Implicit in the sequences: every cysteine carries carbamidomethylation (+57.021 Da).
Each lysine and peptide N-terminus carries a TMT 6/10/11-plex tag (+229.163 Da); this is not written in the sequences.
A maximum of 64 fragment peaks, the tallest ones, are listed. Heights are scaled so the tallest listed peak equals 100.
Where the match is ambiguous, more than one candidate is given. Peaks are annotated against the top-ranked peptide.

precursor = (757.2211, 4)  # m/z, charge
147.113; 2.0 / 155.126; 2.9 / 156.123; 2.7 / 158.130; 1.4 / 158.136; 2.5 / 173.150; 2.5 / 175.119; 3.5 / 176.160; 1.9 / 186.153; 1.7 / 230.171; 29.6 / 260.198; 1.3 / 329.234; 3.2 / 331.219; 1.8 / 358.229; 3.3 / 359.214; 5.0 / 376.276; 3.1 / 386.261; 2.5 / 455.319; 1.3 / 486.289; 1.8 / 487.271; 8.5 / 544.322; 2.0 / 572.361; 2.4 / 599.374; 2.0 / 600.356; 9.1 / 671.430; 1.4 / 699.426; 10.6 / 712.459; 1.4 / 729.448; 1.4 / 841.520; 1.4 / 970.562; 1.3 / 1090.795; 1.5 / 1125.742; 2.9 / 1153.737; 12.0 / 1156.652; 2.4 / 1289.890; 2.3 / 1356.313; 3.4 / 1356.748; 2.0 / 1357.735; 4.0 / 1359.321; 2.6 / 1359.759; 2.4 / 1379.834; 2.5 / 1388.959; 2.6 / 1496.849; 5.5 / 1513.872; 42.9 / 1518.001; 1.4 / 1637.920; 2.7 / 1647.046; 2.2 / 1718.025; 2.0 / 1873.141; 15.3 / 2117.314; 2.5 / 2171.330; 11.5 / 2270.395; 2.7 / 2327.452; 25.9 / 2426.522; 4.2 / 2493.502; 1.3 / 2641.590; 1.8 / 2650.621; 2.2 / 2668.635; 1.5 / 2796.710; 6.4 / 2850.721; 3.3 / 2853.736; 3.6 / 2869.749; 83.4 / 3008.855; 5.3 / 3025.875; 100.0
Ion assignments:
376.276: y1
1090.795: y3
1289.890: y5
1388.959: y6
1518.001: y7
1647.046: y8
1873.141: y10
2327.452: y12
2426.522: y13
359.214: b1
487.271: b2
600.356: b3
699.426: b4
1153.737: b6
1379.834: b8
1637.920: b10
2650.621: b15
331.219: a1
572.361: a3
671.430: a4
1125.742: a6
3025.875: precursor
230.171: whole tag
Peptide call: EQIVPKPEEEVAQKKK
How sure: 99%
Modifications: only the fixed ones | Molecular formula: C123[13C]20H242N27[15N]5O37 | Calculated monoisotopic mass: 3024.8561 Da | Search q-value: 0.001 | Source protein: Large ribosomal subunit protein uL22 (RPL17, P18621) | Species: Homo sapiens | Stretches of unproven order: P5-K6, P7-E8, A12-Q13

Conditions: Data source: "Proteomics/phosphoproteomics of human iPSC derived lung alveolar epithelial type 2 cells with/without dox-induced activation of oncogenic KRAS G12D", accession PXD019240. Origin (species): Homo sapiens. Experimental condition: strain: iPSC line with NKX2-1 GFP and SFTPC tdTomato reporters; material: iPSC-derived alveolar epithelial type 2 cells; genotype: doxycycline-inducible KRAS G12D in AAVS1; extract: whole proteome; tmt mix: doxycycline vs vehicle. Peptides were generated by digestion with trypsin. For these measurements the instrument was Q Exactive HF-X. The software merged each recognised isotope cluster into one peak at charge 1.